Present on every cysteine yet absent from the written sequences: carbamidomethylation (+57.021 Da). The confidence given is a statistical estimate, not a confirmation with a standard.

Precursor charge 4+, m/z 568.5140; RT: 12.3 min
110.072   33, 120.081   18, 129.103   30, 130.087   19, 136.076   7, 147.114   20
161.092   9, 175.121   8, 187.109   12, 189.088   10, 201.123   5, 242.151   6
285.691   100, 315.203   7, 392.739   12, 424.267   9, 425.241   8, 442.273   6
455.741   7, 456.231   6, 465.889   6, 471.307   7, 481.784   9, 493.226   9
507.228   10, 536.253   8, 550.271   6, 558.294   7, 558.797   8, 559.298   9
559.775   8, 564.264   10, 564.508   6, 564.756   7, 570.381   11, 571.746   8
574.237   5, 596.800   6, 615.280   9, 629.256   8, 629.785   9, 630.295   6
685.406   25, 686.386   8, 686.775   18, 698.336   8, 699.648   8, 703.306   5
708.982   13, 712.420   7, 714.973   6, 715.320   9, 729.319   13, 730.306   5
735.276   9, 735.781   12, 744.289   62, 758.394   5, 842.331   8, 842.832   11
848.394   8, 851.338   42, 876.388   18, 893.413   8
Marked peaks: 147.114 = y1, 315.203 = y3, 471.307 = y4, 570.381 = y5, 285.691 = y5²⁺, 685.406 = y6, 392.739 = y7²⁺, 698.336 = y12²⁺, 465.889 = y12³⁺, 893.413 = y15²⁺, 536.253 = y18⁴⁺, 615.280 = b5, 729.319 = b6, 876.388 = b7, 507.228 = b8²⁺, 571.746 = b9²⁺, 629.256 = b10²⁺, 686.775 = b11²⁺, 744.289 = b12²⁺, 851.338 = b14²⁺, 708.982 = b18³⁺, 129.103 = y1-H2O, 130.087 = y1-NH3, 201.123 = y2-NH3, 735.276 = b12-H2O²⁺, 735.781 = b12-NH3²⁺, 842.331 = b14-H2O²⁺, 842.832 = b14-NH3²⁺, 848.394 = a7, 564.264 = precursor-NH3⁴⁺, 424.267 = int(VRPA), 110.072 = immonium H, 120.081 = immonium F
Suggested sequence: EREAENFHEDDDVDVRPAK
Estimated confidence: 99%
Other candidates: none in contention
Modified residues: none | Molecular formula: C94H143N29O37 | Theoretical neutral mass: 2270.0200 Da | Error: +3.0 ppm | Matched intensity: 72% | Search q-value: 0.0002 | Order taken from the database: R2-A4, P17-A18

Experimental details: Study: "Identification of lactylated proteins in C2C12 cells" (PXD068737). Sample organism: Mus musculus. The sample: strain: C2C12; material: cells; treatment: lactate; dose: 50 mM; extract: anti-lactyl-lysine immunoprecipitation. The protease used was trypsin. The mass spectrometer used was Orbitrap Exploris 480, with HCD as the fragmentation method.